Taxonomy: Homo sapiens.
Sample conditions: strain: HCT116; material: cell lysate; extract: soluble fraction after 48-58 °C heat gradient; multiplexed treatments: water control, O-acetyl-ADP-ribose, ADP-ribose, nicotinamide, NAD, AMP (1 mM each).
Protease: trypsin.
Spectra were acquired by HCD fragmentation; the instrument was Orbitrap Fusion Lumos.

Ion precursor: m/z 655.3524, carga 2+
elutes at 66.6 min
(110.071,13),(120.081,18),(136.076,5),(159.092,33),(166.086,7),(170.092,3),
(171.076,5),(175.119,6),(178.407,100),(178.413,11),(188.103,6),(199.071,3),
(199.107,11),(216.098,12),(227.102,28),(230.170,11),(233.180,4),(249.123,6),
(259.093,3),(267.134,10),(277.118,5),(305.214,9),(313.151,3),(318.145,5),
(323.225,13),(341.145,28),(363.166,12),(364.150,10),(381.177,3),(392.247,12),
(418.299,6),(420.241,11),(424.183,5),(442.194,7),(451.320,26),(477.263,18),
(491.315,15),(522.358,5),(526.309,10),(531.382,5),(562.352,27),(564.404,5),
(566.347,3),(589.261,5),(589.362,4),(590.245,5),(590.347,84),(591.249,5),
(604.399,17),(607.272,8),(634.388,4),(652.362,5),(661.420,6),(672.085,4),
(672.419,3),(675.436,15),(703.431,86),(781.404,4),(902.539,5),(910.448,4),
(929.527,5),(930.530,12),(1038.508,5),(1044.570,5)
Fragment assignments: 703.431 is b4+, 590.347 is b3+, 341.145 is internal PEN, 562.352 is a3+, 477.263 is b2+, 120.081 is imm F, 675.436 is a4+, 363.166 is y3-H2O+, 392.247 is a1+, 420.241 is b1+, 267.134 is y2+, 364.150 is y3-NH3+, 305.214 is intact tag, 607.272 is y5+, 442.194 is internal PENT, 166.086 is y1+, 249.123 is y2-H2O+, 929.527 is b6+, 590.245 is y5-NH3+, 589.261 is y5-H2O+, 381.177 is y3+
Sequence: [+304.2071]-DGLLPENTF, almost certain, 99%
Modified residues: a TMTpro tag on the N-terminus | Chemical formula: C53[13C]7H93N11[15N]2O19 | Monoisotopic mass: 1308.6886 Da | Precursor error: +1.2 ppm | Intensity explained: 47% | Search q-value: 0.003 | Measured neutral mass: 1308.690 Da